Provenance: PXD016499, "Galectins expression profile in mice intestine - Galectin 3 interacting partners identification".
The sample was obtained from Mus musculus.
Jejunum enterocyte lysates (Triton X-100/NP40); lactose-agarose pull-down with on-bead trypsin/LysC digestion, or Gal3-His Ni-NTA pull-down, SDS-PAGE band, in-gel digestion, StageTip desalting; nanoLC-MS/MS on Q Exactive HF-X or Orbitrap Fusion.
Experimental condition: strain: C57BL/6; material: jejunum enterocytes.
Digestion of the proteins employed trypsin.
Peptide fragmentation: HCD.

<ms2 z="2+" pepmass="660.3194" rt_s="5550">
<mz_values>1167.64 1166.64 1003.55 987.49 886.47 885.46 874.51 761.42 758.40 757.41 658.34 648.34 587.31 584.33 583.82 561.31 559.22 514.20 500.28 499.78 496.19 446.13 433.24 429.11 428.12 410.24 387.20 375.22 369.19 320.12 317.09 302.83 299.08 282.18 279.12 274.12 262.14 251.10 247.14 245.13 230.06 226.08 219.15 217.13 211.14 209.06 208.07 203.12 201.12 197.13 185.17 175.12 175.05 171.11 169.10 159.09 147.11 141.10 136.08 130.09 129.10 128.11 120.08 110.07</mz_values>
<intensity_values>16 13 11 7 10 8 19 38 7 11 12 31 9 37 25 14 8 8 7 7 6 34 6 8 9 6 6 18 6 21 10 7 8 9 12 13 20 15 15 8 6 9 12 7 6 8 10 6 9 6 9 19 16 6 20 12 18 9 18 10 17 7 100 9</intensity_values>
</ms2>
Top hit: [Acetyl]-C[Carbamidomethyl]NEIISWLDK
Match probability: 0.80
Runners-up: something else (prob. 0.20)
Neutral mass: 1318.624 Da
Peak assignments: [(761.42, "y6"), (446.13, "b3"), (648.34, "y5"), (262.14, "y2"), (874.51, "y7"), (147.11, "y1"), (375.22, "y3"), (129.10, "y1-H2O"), (175.05, "a1"), (561.31, "y4"), (159.09, "imm(W)"), (1003.55, "y8"), (317.09, "b2"), (130.09, "y1-NH3"), (428.12, "b3-H2O"), (299.08, "b2-H2O"), (559.22, "b4"), (429.11, "b3-NH3")]